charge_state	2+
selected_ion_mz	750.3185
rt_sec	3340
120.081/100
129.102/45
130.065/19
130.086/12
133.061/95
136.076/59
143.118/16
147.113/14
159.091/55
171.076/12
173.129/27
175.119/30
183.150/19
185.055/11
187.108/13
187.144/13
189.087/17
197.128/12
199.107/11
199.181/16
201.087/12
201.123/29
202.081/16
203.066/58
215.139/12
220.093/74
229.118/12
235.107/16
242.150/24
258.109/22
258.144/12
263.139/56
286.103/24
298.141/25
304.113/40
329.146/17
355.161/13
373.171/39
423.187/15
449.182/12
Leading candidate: TSDFWDSLQEASN
Match probability: 60%
What each peak is:
* 133.061 = y_1
* 220.093 = y_2
* 189.087 = b_2
* 304.113 = b_3
* 202.081 = y_2-H2O
* 203.066 = y_2-NH3
* 171.076 = b_2-H2O
* 286.103 = b_3-H2O
* 173.129 = internal SL-CO
* 201.087 = internal EA
* 201.123 = internal SL
* 242.150 = internal LQ
* 258.109 = internal QE
* 329.146 = internal QEA
* 449.182 = internal DFW
* 120.081 = F immonium
* 159.091 = W immonium

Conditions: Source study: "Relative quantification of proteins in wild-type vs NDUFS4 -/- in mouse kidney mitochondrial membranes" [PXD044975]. Taxon: Mus musculus. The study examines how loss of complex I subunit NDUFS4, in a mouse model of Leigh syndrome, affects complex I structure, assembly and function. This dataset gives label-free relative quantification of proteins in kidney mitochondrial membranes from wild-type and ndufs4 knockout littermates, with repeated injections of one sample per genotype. Sample conditions: material: kidney mitochondrial membranes; genotype: Ndufs4 knockout (-/-); health: Leigh syndrome model; time: age 4-5 weeks. Proteins were proteolysed with trypsin. Setup: Q Exactive HF, HCD.